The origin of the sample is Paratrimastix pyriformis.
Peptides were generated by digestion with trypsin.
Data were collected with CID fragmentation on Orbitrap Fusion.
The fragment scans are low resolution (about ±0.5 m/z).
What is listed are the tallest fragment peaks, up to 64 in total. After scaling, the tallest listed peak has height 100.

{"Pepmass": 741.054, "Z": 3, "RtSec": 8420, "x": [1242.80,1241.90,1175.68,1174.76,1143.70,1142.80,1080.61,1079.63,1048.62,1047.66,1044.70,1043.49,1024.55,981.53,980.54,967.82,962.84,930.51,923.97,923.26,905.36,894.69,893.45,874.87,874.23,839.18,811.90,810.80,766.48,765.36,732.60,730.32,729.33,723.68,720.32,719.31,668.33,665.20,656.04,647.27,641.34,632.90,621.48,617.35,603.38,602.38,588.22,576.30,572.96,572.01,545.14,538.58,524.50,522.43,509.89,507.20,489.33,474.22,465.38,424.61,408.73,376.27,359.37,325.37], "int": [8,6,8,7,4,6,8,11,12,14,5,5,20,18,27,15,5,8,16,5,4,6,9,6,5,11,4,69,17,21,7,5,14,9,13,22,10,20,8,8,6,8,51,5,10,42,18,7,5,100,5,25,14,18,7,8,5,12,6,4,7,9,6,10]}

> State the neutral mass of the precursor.
2220.140 Da, calculated as (m/z − 1.00728) × 3.

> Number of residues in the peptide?
It has 18 residues.

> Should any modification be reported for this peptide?
Yes (a TMT 6/10/11-plex tag on the N-terminus).

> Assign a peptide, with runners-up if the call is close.
  (+229.16)-NYPDPLNVVSQYGADALR (secure, 99%)

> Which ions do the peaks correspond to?
y3: 359.37
y4: 474.22
y6: 602.38
y7: 765.36
y8: 893.45
y9: 980.54
y10: 1079.63
y12^2: 647.27
b2: 507.20
b4: 719.31
b7: 1043.49
b7^2: 522.43
b8^2: 572.01
b9^2: 621.48
b10^2: 665.20
b11^2: 729.33
b12^2: 810.80
b13^2: 839.18
b16^2: 967.82
y17-18^2: 930.51
b2-18: 489.33
b10-18^2: 656.04
a3: 576.30
y6+i: 603.38
b4+i: 720.32
y9+i: 981.53
y10+i: 1080.61

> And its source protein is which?
isoleucine--tRNA ligase (PAPYR_809, A0ABQ8UWE3), residues 609 to 626.